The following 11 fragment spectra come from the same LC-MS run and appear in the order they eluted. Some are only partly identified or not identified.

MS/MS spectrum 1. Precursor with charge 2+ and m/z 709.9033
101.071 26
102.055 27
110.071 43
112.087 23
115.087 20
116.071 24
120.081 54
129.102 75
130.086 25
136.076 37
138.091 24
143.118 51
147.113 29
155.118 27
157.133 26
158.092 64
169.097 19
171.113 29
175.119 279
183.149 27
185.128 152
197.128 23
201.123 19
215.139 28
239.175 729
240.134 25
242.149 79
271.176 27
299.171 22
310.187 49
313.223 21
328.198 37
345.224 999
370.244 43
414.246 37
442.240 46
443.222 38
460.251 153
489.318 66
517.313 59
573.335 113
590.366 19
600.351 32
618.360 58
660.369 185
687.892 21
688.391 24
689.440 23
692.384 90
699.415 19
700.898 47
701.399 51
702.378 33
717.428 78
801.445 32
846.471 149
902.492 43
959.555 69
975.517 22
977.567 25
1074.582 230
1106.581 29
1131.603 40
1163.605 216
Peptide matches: no reliable match

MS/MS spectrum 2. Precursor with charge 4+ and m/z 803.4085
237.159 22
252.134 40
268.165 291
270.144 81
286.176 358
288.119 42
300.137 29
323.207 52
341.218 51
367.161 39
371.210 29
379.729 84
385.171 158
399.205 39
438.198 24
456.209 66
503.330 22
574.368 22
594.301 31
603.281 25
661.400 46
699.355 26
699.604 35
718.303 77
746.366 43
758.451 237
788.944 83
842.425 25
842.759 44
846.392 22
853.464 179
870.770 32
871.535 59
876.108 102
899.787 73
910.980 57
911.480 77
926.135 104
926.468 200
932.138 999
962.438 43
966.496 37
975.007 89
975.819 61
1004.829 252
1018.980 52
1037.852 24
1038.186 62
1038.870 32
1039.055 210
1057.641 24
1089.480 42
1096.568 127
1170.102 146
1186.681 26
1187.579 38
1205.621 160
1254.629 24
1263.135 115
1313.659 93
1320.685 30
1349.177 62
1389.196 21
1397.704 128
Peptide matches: no reliable match

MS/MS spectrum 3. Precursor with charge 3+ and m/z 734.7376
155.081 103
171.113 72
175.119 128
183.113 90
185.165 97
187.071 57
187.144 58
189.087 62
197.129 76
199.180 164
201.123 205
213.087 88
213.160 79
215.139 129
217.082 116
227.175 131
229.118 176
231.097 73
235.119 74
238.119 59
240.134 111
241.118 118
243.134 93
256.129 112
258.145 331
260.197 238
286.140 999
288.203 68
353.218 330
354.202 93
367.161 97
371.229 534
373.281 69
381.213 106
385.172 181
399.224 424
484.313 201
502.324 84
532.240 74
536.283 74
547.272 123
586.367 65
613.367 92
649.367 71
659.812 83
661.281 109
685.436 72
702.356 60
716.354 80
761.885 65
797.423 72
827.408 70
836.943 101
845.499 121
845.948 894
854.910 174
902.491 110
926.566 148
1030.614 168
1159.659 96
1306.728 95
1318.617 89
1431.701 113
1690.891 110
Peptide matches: {"QC(cam)QLKEYRPDLIIKELR": "outside chance"}
Ions assigned: y1 175.119; y2 288.203; b10 2+ 659.812; b11 2+ 716.354; b10 1318.617; b11 1431.701

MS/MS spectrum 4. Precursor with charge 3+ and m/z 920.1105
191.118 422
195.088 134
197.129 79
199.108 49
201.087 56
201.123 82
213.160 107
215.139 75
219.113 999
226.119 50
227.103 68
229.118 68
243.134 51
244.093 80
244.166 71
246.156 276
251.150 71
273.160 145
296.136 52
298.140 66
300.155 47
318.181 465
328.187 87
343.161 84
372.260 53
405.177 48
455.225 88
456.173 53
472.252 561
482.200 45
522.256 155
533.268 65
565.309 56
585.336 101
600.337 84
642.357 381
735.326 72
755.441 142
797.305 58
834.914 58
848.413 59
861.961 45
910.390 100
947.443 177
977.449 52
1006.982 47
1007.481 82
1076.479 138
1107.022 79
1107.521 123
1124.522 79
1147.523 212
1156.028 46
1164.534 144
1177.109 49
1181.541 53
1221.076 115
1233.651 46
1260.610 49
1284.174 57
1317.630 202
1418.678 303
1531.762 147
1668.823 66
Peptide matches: unidentified

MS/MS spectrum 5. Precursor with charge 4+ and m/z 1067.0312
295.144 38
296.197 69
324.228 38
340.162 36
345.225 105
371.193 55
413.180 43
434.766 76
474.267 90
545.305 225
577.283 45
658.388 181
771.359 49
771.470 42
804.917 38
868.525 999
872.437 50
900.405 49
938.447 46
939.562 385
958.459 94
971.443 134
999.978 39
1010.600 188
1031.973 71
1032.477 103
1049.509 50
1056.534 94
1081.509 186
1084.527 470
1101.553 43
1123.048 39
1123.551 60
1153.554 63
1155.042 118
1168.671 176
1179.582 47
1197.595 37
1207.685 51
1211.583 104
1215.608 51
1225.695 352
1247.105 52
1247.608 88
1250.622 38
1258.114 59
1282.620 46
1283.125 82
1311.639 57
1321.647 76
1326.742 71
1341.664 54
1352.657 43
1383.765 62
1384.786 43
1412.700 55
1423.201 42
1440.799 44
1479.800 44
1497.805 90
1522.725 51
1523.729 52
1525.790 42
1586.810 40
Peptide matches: no confident match

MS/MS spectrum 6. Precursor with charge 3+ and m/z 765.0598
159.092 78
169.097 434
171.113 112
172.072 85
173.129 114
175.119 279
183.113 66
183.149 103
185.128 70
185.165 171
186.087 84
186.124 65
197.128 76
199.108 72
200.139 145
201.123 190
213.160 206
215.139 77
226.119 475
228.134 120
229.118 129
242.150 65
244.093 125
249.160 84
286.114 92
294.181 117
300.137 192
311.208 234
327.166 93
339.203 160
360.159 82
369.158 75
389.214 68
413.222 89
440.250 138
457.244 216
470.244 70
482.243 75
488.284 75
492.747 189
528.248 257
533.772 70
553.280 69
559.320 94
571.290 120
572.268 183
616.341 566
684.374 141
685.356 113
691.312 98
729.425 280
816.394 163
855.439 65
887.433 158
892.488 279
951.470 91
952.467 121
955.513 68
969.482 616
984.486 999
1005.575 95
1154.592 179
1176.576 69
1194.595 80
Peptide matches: unidentified

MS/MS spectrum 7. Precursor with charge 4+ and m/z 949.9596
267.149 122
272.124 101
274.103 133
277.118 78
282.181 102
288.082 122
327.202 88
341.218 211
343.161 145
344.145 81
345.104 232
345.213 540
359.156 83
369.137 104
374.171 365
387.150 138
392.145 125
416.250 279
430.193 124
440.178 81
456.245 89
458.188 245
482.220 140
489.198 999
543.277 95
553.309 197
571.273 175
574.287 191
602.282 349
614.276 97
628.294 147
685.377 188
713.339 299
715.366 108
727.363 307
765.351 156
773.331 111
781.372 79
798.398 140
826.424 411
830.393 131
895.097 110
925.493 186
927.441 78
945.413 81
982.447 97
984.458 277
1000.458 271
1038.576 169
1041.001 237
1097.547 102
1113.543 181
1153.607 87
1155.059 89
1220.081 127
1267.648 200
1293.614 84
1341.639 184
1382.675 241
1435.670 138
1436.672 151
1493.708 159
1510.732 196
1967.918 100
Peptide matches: none found

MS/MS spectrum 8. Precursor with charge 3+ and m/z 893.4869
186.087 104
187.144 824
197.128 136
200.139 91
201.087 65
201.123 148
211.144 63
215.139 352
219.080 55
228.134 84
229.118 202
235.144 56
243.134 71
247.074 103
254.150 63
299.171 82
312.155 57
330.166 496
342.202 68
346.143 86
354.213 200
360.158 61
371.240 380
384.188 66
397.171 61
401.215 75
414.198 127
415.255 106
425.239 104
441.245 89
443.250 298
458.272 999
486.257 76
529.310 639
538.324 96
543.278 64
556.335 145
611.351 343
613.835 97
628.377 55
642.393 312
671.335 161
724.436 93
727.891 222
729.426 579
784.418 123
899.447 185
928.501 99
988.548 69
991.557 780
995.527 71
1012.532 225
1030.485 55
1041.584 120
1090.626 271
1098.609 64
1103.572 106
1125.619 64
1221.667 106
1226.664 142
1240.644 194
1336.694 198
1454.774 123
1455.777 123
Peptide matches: {"(pyro)-QGSVTEFLKPRLVDIEQVSLTHAK": "uncertain"}
Ions assigned: y2-H2O 200.139; y2-NH3 201.123; b11 2+ 613.835; y9-NH3 995.527; y9 1012.532; b20-NH3 2+ 1103.572; y10 1125.619; b11 1226.664; y11 1240.644
Probable co-eluting peptide: TIDLIKEDLGQIDMVVYSLASPVR/3 at m/z 892.48, with b2 215.139; b3 330.166; y3 371.240; b4 443.250; y4 458.272; y5 529.310; b5 556.335; y6 642.393; y7 729.426; y9 991.557; y10 1090.626; y11 1221.667; y12 1336.694; b13 1454.774

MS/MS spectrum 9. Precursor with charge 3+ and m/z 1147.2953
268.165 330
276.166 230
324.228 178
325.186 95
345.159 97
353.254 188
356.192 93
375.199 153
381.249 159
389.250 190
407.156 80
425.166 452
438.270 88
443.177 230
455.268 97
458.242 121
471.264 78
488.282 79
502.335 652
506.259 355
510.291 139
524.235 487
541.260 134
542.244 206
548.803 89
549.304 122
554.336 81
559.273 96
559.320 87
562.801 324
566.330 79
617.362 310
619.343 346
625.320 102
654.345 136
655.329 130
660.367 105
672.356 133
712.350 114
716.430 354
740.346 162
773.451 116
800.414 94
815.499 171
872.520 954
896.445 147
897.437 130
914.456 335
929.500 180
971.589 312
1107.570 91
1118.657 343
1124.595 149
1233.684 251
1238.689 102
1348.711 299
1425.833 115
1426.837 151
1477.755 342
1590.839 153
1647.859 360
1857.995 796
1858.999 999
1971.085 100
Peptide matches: no peptide assigned

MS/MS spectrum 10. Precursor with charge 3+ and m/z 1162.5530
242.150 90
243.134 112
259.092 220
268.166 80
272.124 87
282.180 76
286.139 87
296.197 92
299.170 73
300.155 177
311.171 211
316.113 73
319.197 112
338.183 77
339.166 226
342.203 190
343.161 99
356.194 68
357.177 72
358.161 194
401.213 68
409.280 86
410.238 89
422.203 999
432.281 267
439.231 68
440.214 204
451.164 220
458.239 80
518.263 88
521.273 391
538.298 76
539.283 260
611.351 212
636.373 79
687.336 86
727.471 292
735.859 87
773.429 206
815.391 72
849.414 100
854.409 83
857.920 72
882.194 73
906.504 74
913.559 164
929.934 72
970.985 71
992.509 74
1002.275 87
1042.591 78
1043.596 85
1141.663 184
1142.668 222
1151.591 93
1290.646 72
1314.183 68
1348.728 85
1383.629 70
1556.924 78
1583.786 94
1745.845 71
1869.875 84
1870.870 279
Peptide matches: unidentified

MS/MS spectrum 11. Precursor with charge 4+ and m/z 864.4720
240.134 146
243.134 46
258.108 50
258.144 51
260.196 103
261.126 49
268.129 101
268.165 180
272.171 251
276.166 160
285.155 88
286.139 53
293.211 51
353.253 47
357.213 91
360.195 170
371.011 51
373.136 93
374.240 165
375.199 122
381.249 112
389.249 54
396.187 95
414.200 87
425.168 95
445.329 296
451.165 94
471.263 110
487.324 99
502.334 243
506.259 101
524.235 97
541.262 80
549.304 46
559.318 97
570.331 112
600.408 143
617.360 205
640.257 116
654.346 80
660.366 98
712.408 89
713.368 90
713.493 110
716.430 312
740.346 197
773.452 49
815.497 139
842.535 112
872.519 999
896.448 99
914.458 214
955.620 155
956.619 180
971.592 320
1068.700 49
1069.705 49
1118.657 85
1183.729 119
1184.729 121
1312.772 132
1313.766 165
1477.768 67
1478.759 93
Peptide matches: unassigned
Seems to contain ions of: QTETVLGANPLIM(ox)VLPIGIEDDFVGVVDLLTR/4 at m/z 864.22, with y2 276.166; y3 389.249; y4 502.334; y5 617.360; y6 716.430; y7 815.497; y8 872.519; b9 914.458; y9 971.592; y10 1118.657

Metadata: Taxonomy: Aliivibrio salmonicida LFI1238. Conditions of this sample: strain: LFI1238; medium: minimal medium with 1% beta-chitin as sole carbon source; time: mid-exponential phase. The enzyme used for digestion was trypsin. Instrument: Q Exactive (fragmentation by HCD).